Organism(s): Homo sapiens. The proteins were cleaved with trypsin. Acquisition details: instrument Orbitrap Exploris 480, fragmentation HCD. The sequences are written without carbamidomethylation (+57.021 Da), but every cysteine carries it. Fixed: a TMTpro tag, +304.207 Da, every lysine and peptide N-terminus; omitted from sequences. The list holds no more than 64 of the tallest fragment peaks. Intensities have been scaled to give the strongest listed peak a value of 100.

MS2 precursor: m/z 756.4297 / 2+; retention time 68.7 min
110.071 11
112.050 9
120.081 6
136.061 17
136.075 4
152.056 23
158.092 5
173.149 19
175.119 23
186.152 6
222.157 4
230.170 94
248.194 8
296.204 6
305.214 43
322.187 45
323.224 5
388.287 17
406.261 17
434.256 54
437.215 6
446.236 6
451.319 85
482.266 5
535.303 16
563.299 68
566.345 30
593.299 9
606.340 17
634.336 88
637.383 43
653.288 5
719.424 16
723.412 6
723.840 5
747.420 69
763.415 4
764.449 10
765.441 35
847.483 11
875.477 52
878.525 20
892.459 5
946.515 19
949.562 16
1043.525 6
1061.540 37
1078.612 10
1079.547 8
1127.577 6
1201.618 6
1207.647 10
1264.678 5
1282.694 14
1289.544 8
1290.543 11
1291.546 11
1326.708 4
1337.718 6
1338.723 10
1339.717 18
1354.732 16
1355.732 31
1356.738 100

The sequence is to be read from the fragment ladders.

In neutral form, the 2+ precursor at m/z 756.4297 has a mass of 1510.845 Da.

y series | from C-terminus | start H2O + H+ (19.018):
y1 451.319: +432.301 = K(+304.21)
y2 566.345: +115.026 = D
y3 637.383: +71.038 = A
y4 765.441: +128.058 = Q
y5 878.525: +113.084 = L/I
y6 949.562: +71.037 = A
y7 1078.612: +129.050 = E
The last y ion falls 433.24 short of MH+, which corresponds to E with the terminal +304.21

Series: b; read from: N-terminus; start: a proton (1.007):
b1 434.256: +433.249 = E with the terminal +304.21
b2 563.299: +129.043 = E
b3 634.336: +71.037 = A
b4 747.420: +113.084 = L/I
b5 875.477: +128.057 = Q
b6 946.515: +71.038 = A
b7 1061.540: +115.025 = D
From the last b ion to the whole peptide (MH+ - H2O): 432.30 = K(+304.21)

The peptide matched here is EEALQADK; its mass is calculated as 1510.849 Da. Note that the steps do not separate L from I.

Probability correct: 0.99
Labelled peaks:
305.214	cleaved tag
406.261	a1
434.256	b1
451.319	y1
535.303	a2
563.299	b2
566.345	y2
606.340	a3
634.336	b3
637.383	y3
719.424	a4
747.420	b4
765.441	y4
847.483	a5
875.477	b5
878.525	y5
946.515	b6
949.562	y6
1043.525	b7-H2O
1061.540	b7
1078.612	y7